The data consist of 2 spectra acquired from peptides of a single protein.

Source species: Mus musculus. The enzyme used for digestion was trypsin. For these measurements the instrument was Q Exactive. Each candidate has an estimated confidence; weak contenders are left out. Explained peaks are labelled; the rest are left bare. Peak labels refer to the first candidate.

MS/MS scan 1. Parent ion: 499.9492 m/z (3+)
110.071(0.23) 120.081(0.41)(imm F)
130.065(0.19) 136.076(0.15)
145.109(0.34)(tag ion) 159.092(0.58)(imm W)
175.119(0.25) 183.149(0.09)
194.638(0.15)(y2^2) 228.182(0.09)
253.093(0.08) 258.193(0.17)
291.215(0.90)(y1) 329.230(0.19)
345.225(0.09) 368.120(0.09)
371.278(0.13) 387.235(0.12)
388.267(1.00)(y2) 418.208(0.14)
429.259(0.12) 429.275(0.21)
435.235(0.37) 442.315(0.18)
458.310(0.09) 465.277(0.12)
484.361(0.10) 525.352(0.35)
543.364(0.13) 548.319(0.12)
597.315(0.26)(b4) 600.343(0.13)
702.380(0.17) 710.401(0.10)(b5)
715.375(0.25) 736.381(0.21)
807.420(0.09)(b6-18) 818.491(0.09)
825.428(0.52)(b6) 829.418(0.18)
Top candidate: [iTRAQ4plex]-FTFGLDWVPK[iTRAQ4plex]
ID confidence: 90%
Probably co-isolated: [iTRAQ4plex]-ALITFAGMIPYR [z=3] - y1 175.119, b2 329.230, y3 435.235, b3 442.315, b4 543.364, y4 548.319, y6 736.381, b7 818.491

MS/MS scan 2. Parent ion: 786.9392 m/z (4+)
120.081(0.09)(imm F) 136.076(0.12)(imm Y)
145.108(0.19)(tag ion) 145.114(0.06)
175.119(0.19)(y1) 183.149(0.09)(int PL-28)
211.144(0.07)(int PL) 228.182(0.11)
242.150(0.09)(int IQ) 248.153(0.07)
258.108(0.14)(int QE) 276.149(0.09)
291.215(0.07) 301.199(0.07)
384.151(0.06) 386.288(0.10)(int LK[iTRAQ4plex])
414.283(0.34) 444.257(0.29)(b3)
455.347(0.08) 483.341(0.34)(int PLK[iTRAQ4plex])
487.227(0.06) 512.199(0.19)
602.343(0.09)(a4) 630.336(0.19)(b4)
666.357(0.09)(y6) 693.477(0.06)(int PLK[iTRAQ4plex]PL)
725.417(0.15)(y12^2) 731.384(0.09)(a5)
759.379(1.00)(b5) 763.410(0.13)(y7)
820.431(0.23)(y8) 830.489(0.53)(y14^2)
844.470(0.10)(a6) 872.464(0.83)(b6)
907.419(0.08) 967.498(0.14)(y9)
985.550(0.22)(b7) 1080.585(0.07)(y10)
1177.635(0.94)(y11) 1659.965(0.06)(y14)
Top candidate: [iTRAQ4plex]-IGEWELIQESGVPLK[iTRAQ4plex]PLFGPGYTGIR
ID confidence: 99%

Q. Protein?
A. Ubiquitin carboxyl-terminal hydrolase 5 (Usp5, P56399).

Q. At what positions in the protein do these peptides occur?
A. IGEWELIQESGVPLKPLFGPGYTGIR (304-329), FTFGLDWVPK (576-585).

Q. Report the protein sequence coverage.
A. In residues: 36 of 858, or 4%.